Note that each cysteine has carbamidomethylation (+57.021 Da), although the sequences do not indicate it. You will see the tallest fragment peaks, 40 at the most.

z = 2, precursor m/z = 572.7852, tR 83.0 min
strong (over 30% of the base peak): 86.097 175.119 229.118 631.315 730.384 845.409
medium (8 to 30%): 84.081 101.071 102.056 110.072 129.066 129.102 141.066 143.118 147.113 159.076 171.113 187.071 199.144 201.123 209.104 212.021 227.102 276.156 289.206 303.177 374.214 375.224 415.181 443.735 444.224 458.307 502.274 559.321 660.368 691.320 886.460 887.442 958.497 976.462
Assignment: ADLDVEQAQR
Estimated confidence: 0.99
Also possible: nothing close
Elemental formula: C46H77N15O19
Calculated monoisotopic mass: 1143.5520 Da
Error: +3.3 ppm
Explained intensity: 58%
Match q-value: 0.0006
Stretches of unproven order: A1-D2
Explained peaks:
86.097 → immonium L/I
101.071 → immonium Q
102.056 → immonium E
159.076 → a2
175.119 → y1
187.071 → b2
201.123 → int DL-CO
229.118 → int DL
303.177 → y2
374.214 → y3
415.181 → b4
502.274 → y4
631.315 → y5
730.384 → y6
845.409 → y7
958.497 → y8

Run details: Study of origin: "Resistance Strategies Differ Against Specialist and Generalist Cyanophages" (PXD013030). Conditions of this sample: organism: Synechococcus; treatment: cyanophage infection. Proteolysis was carried out with trypsin. MS instrument: Q Exactive | fragmentation: HCD.